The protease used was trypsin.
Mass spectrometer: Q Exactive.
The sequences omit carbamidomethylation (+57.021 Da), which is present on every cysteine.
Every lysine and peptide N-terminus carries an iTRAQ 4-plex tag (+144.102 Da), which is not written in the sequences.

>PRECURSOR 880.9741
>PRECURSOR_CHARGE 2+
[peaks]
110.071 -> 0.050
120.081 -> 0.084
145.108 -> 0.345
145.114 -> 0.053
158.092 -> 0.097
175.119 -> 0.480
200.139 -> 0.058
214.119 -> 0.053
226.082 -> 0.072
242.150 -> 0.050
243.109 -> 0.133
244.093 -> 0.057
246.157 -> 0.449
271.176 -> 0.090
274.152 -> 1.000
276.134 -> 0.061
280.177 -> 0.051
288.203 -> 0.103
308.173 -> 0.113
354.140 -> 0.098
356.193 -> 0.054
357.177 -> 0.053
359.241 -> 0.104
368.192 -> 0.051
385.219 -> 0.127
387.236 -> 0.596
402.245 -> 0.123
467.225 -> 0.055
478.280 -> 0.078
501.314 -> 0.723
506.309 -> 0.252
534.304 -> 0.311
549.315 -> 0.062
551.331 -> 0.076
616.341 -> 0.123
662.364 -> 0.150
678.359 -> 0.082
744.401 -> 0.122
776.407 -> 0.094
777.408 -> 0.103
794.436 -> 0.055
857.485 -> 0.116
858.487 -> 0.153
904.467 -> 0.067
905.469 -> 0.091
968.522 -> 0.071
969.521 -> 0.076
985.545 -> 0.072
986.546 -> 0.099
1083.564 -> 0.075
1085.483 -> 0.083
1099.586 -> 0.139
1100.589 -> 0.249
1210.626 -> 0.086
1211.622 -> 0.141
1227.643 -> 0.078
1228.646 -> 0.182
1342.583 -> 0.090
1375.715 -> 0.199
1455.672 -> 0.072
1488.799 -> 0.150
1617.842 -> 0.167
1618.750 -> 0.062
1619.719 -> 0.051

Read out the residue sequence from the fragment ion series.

The precursor, m/z 880.9741 with charge state 2+, has neutral mass 1759.934 Da.

y-ion ladder, read starting at the C-terminus, from H2O plus a proton (19.018):
y1 175.119: +156.101 = R
y2 288.203: +113.084 = L/I
y3 402.245: +114.042 = N
y4 501.314: +99.069 = V
y5 616.341: +115.027 = D
y6 744.401: +128.060 = Q
y7 857.485: +113.084 = L/I
y8 985.545: +128.060 = Q
y9 1099.586: +114.041 = N
y10 1227.643: +128.057 = Q
Beyond the last y ion, up to the whole peptide (MH+): 533.30 = a gap, left open

Reading from the N-terminal end, the b series starts at a proton (1.007):
b1 274.152: +273.145 = E with the terminal +144.10
b2 387.236: +113.084 = L/I
b3 534.304: +147.068 = F
b4 662.364: +128.060 = Q
b5 776.407: +114.043 = N
b6 904.467: +128.060 = Q

Sequence matched: ELFQNQLQDVNLR (theoretical mass 1759.934 Da). The ladders do not distinguish L from I.

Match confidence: 99%
Marked peaks:
y1 175.119
y2 288.203
y3 402.245
y4 501.314
y5 616.341
y6 744.401
y7 857.485
y8 985.545
y9 1099.586
y10 1227.643
b1 274.152
b2 387.236
b3 534.304
b4 662.364
b5 776.407
b6 904.467
y1-NH3 158.092
y2-NH3 271.176
y3-NH3 385.219
y8-NH3 968.522
y10-NH3 1210.626
a1 246.157
a2 359.241
a3 506.309
int(VN) 214.119
int(QL) 242.150
int(QN) 243.109
int(QD) 244.093
int(FQ) 276.134
int(NQL) 356.193
int(LQD) 357.177
F immonium 120.081
intact tag 145.108
y8-NH3 13C 969.521